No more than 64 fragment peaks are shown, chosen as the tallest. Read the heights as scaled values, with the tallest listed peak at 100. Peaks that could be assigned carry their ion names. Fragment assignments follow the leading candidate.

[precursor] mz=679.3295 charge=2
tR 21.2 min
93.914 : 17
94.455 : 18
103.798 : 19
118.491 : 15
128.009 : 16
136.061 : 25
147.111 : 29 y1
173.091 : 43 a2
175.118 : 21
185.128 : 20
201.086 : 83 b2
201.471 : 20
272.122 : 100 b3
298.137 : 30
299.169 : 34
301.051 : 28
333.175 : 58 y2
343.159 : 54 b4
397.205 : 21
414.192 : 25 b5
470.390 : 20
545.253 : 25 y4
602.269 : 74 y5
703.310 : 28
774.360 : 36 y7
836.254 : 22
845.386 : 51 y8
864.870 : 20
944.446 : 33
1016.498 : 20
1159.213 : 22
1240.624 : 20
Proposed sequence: AEAAAVAATGPDE(cam)K, probability 0.70 or none of these, probability 0.30

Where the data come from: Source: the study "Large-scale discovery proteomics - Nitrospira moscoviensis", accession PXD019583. The analysed material came from Nitrospira moscoviensis. Sample conditions: run type: fraction series; strain: M-1; genome: NZ_CP011801.1; material: cells; medium: NOB mineral salts medium with nitrite; setting: membrane bioreactor, steady state; extract: soluble protein fraction, high pH reversed-phase fractionated; fraction: high pH fraction 1. The peptides come from proteins digested with trypsin. The data come from Q Exactive.